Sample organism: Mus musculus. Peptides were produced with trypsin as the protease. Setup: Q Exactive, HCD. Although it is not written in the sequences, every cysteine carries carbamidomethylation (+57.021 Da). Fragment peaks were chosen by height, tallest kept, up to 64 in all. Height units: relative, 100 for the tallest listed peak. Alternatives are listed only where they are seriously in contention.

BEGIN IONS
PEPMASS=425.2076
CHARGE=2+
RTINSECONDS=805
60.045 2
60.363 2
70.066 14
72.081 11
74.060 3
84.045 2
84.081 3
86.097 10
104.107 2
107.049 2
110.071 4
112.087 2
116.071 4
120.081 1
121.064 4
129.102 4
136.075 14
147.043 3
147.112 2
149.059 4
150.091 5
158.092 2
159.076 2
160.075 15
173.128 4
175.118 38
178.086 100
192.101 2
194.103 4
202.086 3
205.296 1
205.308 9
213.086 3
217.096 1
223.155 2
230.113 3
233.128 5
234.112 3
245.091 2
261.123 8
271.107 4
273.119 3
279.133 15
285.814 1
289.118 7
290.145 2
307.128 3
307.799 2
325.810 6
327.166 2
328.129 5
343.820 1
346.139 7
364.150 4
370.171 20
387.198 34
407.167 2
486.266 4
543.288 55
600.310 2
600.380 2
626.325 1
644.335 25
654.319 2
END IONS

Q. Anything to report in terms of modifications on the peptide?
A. Yes. Present: acetylation on the N-terminus.

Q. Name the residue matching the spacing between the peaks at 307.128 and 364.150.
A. The gap comes to 57.022. The residue that fits is glycine (G), residue mass 57.021.

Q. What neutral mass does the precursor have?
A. The calculation (m/z − 1.00728) × 2 returns 848.401 Da.

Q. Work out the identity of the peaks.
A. {"y1 +R": 175.118, "y2 +D": 290.145, "y3 +P": 387.198, "y4 +V": 486.266, "y5 +G": 543.288, "y6 +T": 644.335, "b2 +(ac)-YT": 307.128, "b3 +G": 364.150, "y1-NH3": 158.092, "y2-NH3": 273.119, "y3-NH3": 370.171, "y6-H2O": 626.325, "b2-H2O": 289.118, "b3-H2O": 346.139, "a1": 178.086, "a2": 279.133, "internal TG": 159.076, "internal PD": 213.086, "imm P": 70.066, "imm V": 72.081, "imm T": 74.060, "imm R-NH3": 112.087, "imm Y": 136.075}

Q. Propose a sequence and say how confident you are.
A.
* (ac)-YTGVPDR: 0.90

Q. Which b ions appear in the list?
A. b2 and b3.

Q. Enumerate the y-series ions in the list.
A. y1, y2, y3, y4, y5 and y6.

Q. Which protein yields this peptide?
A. Immunoglobulin kappa chain variable 6-17 (Igkv6-17, P01633), residues 96 to 102 (other genes whose proteins hold it: 7).